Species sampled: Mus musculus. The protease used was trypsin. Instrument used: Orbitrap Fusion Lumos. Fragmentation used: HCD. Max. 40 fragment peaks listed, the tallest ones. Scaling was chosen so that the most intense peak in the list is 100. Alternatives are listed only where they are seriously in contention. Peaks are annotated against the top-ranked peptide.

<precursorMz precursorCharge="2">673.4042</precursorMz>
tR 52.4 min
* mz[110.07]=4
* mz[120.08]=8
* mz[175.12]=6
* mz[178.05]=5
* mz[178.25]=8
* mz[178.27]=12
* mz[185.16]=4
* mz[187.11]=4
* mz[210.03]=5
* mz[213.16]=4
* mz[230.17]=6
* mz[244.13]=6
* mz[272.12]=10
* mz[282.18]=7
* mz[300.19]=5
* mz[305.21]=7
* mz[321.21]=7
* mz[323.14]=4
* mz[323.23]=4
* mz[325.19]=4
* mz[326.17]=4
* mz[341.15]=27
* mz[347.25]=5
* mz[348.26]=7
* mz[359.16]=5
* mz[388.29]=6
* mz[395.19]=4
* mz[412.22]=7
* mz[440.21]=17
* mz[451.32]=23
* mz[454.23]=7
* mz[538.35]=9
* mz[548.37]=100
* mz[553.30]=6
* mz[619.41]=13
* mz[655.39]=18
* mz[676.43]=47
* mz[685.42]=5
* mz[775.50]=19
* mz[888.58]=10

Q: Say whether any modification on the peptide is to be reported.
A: Yes - a TMTpro tag on K11.

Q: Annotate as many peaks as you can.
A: {"y(2)": 548.37, "y(4)": 676.43, "b(4)-H2O": 341.15, "y(1)": 451.32, "y(5)": 775.50, "b(5)-H2O": 440.21, "y(3)": 619.41, "y(6)": 888.58, "b(3)": 272.12, "tag ion": 305.21, "internal SVL-H2O": 282.18, "a(3)": 244.13, "b(6)-H2O": 553.30, "b(4)": 359.16, "internal SVL": 300.19, "internal VGAP": 325.19, "internal VL-CO": 185.16, "internal VS": 187.11, "internal VL": 213.16}

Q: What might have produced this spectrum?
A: DGVSVLVGAPK[+304.2071] [very strong]

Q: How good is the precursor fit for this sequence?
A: Compared with the calculated m/z (673.4042), the error amounts to +0.1 ppm.